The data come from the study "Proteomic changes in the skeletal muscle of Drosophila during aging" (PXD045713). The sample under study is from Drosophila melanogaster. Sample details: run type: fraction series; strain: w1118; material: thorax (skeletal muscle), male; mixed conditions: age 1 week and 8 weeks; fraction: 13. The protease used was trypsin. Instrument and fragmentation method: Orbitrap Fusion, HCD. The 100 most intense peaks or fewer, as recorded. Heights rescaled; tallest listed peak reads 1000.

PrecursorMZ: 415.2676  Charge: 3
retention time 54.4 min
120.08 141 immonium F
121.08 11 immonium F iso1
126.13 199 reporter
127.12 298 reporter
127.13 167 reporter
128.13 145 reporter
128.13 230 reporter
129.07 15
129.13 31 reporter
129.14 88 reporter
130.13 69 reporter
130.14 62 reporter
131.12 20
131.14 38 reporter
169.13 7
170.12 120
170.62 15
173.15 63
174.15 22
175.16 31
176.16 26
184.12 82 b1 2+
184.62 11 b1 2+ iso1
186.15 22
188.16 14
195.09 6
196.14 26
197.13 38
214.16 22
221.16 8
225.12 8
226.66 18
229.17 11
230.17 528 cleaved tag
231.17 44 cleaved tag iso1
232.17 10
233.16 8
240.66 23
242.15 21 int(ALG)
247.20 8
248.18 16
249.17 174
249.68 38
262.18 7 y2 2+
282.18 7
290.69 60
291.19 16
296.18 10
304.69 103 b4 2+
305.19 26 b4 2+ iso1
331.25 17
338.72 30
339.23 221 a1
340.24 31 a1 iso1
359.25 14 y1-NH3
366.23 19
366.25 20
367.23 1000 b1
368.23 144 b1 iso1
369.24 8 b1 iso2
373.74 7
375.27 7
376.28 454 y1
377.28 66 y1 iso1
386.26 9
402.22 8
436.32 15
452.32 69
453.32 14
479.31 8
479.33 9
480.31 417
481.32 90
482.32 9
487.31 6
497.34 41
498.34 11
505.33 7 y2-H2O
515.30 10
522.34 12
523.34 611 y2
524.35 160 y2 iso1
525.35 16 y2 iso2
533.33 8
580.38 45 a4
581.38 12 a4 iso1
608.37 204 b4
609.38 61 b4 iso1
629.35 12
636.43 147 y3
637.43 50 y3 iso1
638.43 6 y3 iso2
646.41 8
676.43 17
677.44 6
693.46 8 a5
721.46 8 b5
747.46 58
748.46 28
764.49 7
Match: [TMT6plex]-HALGIFK[TMT6plex] [75%] / [TMT6plex]-HLAGIFK[TMT6plex] [15%]
The order of two neighbouring residues is in doubt.
Observed mass: 1242.781 Da